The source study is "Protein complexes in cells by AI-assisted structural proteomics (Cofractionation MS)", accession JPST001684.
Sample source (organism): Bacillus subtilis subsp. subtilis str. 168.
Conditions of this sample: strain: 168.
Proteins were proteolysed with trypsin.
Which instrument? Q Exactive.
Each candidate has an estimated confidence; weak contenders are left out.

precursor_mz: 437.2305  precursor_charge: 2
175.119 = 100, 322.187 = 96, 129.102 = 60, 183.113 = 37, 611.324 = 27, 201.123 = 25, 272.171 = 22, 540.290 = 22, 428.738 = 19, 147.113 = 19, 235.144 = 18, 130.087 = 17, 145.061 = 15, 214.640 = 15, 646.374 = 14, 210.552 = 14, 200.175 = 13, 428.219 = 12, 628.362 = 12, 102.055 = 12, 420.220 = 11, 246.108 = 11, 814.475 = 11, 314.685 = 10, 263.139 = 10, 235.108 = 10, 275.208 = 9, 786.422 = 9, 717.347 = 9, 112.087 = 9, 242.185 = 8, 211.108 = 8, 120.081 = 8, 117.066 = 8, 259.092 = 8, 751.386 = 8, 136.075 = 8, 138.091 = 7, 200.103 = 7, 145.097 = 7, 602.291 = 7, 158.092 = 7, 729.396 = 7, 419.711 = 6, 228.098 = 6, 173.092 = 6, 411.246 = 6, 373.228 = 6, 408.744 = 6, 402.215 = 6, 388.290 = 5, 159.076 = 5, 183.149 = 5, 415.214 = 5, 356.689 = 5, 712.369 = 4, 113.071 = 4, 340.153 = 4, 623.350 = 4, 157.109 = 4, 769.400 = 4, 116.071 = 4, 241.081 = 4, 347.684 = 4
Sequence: SGTAERPR
Posterior probability: 0.98
Modified residues: none; Mass error: +0.0 ppm; Explained intensity: 37%; Backbone bonds with an ion: 5 of 7; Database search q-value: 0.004; Source protein: Large ribosomal subunit protein uL18 (rplR, P46899); Measured neutral mass: 872.446 Da; Order not shown by the fragments: A4-R6
Fragment annotation: 102.055 -> imm(E); 112.087 -> imm(R-NH3); 117.066 -> a(2); 145.061 -> b(2); 157.109 -> y(1)-H2O; 158.092 -> y(1)-NH3; 175.119 -> y(1); 228.098 -> b(3)-H2O; 246.108 -> b(3); 272.171 -> y(2); 314.685 -> y(5)(2+); 356.689 -> y(6)-NH3(2+); 411.246 -> y(3)-NH3; 428.219 -> precursor-H2O(2+); 540.290 -> y(4)-NH3; 602.291 -> b(6); 611.324 -> y(5)-NH3; 628.362 -> y(5); 712.369 -> y(6)-NH3; 729.396 -> y(6); 769.400 -> y(7)-NH3; 786.422 -> y(7)